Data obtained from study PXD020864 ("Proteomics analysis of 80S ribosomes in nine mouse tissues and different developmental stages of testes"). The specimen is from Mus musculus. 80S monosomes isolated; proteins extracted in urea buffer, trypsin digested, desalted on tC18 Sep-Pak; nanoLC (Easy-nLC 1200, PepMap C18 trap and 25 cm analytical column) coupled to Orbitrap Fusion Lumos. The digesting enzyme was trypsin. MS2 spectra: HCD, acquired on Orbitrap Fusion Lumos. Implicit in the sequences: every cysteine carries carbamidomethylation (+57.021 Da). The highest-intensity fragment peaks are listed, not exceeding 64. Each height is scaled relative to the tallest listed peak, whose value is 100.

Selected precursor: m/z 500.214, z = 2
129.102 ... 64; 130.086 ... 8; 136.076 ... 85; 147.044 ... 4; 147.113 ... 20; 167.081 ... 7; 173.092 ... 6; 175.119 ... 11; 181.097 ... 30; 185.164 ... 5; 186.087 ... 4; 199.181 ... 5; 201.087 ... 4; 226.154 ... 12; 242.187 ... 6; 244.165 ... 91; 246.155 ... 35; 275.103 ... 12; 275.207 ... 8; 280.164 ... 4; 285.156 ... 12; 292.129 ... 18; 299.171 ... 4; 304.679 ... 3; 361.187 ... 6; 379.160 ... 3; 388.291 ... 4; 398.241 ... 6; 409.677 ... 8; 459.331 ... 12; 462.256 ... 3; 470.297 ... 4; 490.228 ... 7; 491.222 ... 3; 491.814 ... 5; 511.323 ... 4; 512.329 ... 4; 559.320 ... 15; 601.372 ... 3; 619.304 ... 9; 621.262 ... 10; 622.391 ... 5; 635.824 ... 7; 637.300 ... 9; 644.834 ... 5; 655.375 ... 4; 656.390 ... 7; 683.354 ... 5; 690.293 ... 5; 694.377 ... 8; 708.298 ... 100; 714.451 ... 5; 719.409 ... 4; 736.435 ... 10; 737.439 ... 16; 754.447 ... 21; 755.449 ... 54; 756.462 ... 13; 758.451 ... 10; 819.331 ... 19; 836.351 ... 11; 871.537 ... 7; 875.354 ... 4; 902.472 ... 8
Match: YQSMEDAR (99%)
Modified residues: none; Molecular formula: C40H62N12O16S; Intensity explained: 37%; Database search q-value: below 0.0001; Order taken from the database: none
Labelled peaks: 136.076 [Y immonium]; 175.119 [y1]; 246.155 [y2]; 275.103 [b2-NH3]; 292.129 [b2]; 361.187 [y3]; 379.160 [b3]; 409.677 [y7-H2O²⁺]; 490.228 [y4]; 621.262 [y5]; 690.293 [y6-H2O]; 708.298 [y6]; 819.331 [y7-NH3]; 836.351 [y7]
Probably co-isolated: MKAEDGENYAIKK [z=3] - 147.113 [y1]; 275.207 [y2]; 388.291 [y3]; 459.331 [y4]; 622.391 [y5]; 736.435 [y6]; 875.354 [b8]